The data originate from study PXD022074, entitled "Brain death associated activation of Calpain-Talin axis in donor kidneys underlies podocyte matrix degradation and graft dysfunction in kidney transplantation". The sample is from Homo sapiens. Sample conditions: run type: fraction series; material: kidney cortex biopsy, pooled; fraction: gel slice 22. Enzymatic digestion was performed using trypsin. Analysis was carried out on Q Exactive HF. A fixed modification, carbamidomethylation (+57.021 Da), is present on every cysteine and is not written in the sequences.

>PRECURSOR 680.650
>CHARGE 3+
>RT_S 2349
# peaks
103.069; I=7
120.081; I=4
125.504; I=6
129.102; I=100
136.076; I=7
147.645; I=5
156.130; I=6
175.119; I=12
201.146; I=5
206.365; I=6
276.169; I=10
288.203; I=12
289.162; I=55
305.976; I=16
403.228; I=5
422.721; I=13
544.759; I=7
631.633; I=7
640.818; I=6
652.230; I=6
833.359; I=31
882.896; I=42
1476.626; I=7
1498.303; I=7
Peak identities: {"120.081": "imm F", "175.119": "y1", "276.169": "b2", "289.162": "y2", "422.721": "y7^2", "544.759": "y9^2", "631.633": "y16^3", "833.359": "y14^2", "882.896": "y15^2"}
Proposed peptide: FKVGEEFDEDNRGLDNR [90%]
PTMs: none; Formula: C86H130N26O32; Monoisotopic mass: 2038.9344 Da; Cleavages seen: 7 of 16; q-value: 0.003; Organism: Homo sapiens; Residues whose order the peaks leave open: G4-D8, E9-D10, N11-D15